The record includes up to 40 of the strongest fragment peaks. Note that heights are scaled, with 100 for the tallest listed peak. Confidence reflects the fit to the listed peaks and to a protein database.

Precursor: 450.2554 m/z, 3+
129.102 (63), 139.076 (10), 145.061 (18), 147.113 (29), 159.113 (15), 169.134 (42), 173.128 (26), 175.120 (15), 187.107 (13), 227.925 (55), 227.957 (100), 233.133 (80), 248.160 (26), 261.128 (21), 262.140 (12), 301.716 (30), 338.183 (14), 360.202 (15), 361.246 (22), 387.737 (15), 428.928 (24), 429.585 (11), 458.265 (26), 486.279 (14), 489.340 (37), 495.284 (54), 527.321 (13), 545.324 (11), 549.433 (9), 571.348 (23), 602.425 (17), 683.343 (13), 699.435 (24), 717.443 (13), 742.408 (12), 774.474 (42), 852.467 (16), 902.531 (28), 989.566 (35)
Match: M(+15.99)LVSGAGDIKLTK
Assignment confidence: 99%
Precursor error: +0.9 ppm
Observed mass: 1347.744 Da
Order not fixed by the main ion series: M1-L2, G5-A6
Assigned peaks: a2 at 233.133 | y1-H2O at 129.102 | y10++ at 495.284 | y7 at 774.474 | y4 at 489.340 | y10 at 989.566 | y5++ at 301.716 | y1 at 147.113 | y9 at 902.531 | y2 at 248.160 | y6-H2O at 699.435 | y3 at 361.246 | b2 at 261.128 | internal SG at 145.061 | y5 at 602.425 | b3 at 360.202 | internal VS-CO at 159.113 | y7++ at 387.737 | y10-H2O++ at 486.279 | b8-CH4SO at 683.343 | internal VS at 187.107 | y6 at 717.443

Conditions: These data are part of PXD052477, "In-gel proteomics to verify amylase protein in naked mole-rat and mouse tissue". Species in the dataset: Mus musculus and Heterocephalus glaber. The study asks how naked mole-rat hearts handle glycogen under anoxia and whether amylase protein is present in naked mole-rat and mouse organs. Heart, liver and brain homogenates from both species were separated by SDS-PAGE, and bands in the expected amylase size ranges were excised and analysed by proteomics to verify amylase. Recorded for this sample: extract: in-gel tryptic digest. Proteins were cut into peptides with trypsin. Precursors were fragmented using HCD; instrument: Orbitrap Exploris 480.